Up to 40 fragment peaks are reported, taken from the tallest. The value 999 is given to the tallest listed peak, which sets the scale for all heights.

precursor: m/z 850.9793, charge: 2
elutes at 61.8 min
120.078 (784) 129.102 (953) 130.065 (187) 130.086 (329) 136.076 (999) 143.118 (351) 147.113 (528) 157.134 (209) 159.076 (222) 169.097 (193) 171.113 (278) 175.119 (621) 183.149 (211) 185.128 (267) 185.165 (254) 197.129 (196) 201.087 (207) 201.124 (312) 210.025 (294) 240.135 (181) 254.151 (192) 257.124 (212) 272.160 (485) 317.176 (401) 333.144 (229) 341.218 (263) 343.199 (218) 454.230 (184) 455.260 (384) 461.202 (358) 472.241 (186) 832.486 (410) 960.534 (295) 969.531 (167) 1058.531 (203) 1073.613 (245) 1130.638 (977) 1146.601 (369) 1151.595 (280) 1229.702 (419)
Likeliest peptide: SALAEVGIQGLTVSEVK 99%
Precursor mass error: +5.0 ppm | Share of listed intensity explained: 40% | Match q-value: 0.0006 | Protein match: Nitrogen regulatory protein P-II 1 (MELA_02022, A0A564ZL90) | Location: 18-34 | Protein's organism: Candidatus Methylomirabilis | Neutral mass: 1699.944 Da | Residues the ladder does not order: S1-A2, G10-V16
Assignments:
- y11, 1130.638
- y1-H2O, 129.102
- y1, 147.113
- b3, 272.160
- y12, 1229.702
- y8, 832.486
- y1-NH3, 130.086
- y9, 960.534
- y10, 1073.613
- b2, 159.076
- b4, 343.199
- b3-H2O, 254.151
- b5, 472.241
- b5-H2O, 454.230

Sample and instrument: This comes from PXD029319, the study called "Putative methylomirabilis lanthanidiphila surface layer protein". Species of origin: Candidatus Methylomirabilis lanthanidiphila. Conditions of this sample: material: enriched S-layer patches from bioreactor enrichment culture; medium: nitrite mineral medium with methane; extract: S-layer enrichment (SDS boiling, ultracentrifugation). enzyme=trypsin. Tandem mass spectra were obtained on Q Exactive.